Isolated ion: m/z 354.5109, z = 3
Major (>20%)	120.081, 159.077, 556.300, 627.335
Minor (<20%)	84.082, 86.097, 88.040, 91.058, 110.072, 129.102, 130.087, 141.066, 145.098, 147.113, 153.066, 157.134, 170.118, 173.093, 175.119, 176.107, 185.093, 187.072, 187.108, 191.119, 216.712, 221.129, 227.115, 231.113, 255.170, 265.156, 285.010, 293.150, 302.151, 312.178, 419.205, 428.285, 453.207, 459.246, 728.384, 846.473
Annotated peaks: {"88.040": "a(1)", "110.072": "H immonium", "120.081": "F immonium", "145.098": "internal TA-CO", "159.077": "a(2)", "173.093": "internal TA", "175.119": "y(1)", "187.072": "b(2)", "312.178": "y(2)", "459.246": "y(3)", "556.300": "y(4)", "627.335": "y(5)", "728.384": "y(6)"}
Top hit: DAFTAPFHR
Estimated confidence: 99%
Other contenders: n/a
PTMs: none | Theoretical neutral mass: 1060.5090 Da | Precursor mass error: +1.7 ppm | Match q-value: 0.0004 | From protein: Partner and localizer of BRCA2 (PALB2, Q86YC2) | Residues: 586-594 | Measured neutral mass: 1060.511 Da

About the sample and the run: Species sampled: Homo sapiens. Sample details: extract: MHC class I immunoprecipitated peptides. The analysis was done without digesting the sample with a protease. Tandem mass spectra were obtained on orbitrap.